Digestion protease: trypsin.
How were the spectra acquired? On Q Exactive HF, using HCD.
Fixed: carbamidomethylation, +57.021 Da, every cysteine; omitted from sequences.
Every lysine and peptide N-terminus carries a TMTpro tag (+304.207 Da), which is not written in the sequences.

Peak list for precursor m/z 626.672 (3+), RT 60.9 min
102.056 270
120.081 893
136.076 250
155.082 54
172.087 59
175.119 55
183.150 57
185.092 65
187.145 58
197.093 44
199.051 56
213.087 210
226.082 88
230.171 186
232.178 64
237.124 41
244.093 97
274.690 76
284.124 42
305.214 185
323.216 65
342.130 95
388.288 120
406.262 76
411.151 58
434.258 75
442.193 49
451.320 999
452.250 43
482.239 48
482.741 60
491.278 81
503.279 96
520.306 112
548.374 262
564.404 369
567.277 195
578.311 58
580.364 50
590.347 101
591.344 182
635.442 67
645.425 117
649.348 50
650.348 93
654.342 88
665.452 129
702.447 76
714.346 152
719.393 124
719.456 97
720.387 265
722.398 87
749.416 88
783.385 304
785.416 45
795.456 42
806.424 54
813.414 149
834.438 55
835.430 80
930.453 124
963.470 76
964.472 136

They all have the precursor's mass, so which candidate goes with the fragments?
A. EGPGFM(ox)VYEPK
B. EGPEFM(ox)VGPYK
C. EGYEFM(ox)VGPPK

Answer: C

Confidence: 0.99
Fragment ions:
mz,ion
451.320,y(1)
548.374,y(2)
274.690,y(2)²⁺
645.425,y(3)
323.216,y(3)²⁺
702.447,y(4)
434.258,b(1)
491.278,b(2)
654.342,b(3)
783.385,b(4)
930.453,b(5)
406.262,a(1)
155.082,int(GP)
102.056,imm(E)
120.081,imm(F)
136.076,imm(Y)
305.214,tag ion